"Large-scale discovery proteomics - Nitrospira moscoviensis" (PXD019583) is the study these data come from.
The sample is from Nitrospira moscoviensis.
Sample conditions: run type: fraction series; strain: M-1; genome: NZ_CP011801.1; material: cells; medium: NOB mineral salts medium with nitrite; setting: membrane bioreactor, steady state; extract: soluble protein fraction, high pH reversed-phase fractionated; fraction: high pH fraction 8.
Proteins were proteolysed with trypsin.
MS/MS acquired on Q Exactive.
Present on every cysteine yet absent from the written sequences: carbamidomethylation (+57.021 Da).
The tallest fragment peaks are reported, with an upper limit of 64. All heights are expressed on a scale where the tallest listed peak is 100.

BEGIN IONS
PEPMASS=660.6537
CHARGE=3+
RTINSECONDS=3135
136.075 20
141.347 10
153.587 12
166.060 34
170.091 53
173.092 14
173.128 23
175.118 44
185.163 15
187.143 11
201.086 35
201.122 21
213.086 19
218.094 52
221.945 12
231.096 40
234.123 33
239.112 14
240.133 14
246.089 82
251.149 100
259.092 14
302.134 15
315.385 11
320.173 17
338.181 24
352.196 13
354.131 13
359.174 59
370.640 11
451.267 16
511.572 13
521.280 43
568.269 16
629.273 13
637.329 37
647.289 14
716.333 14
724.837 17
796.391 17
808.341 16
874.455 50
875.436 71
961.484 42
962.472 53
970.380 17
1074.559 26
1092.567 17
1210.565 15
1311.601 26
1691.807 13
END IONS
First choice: IHSIEGVEETDTHIVAET
Estimated probability: 90%
Elemental formula: C84H134N22O33
Calculated monoisotopic mass: 1978.9484 Da
Share of listed intensity explained: 23%
Bonds covered: 7 of 17
Protein match: Putative Regulator protein, AsnC family (NITMOv2_2239, A0A0K2GCH1)
Location: 61-78
Species: Nitrospira moscoviensis
Observed mass: 1978.939 Da
Order not shown by the fragments: I1-H2, E5-G6, V7-D11, I14-T18
Assigned peaks: {"b2": 251.149, "b3": 338.181, "b4": 451.267, "b6": 637.329, "b11": 1210.565, "b12": 1311.601, "b13 2+": 724.837, "y2-H2O": 231.096, "y3-H2O": 302.134, "b3-H2O": 320.173, "THI internal": 352.196}